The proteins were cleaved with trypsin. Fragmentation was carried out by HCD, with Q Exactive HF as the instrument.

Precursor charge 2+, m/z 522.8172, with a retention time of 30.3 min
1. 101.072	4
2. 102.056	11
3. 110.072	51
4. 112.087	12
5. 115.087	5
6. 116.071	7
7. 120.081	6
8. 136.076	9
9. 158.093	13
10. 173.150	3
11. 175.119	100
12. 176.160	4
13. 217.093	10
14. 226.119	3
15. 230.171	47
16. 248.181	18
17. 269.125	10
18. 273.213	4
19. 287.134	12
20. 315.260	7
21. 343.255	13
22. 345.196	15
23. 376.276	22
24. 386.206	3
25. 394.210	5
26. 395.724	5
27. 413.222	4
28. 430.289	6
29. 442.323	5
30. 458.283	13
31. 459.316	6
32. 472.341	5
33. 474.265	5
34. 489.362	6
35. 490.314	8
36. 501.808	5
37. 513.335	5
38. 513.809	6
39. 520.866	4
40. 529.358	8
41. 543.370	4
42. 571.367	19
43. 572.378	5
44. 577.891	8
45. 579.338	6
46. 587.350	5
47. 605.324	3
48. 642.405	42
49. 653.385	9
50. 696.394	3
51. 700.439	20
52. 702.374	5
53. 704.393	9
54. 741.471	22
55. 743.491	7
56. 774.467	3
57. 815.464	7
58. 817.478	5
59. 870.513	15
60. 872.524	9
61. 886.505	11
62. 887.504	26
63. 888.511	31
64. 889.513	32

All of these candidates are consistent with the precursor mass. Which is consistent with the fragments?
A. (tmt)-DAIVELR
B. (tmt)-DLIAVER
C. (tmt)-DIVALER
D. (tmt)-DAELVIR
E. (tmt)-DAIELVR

B, sequence (tmt)-DLIAVER. Matched b and y ions: 4 for A, 10 for B, 7 for C, 4 for D and 4 for E.

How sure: 99%
Peak annotations: 175.119 (y1), 474.265 (y4), 587.350 (y5), 700.439 (y6), 345.196 (b1), 458.283 (b2), 571.367 (b3), 642.405 (b4), 741.471 (b5), 870.513 (b6), 158.093 (y1-NH3), 287.134 (y2-NH3), 386.206 (y3-NH3), 430.289 (a2), 543.370 (a3), 513.809 (precursor-H2O(2+)), 102.056 (E immonium), 112.087 (R-NH3 immonium), 230.171 (intact tag)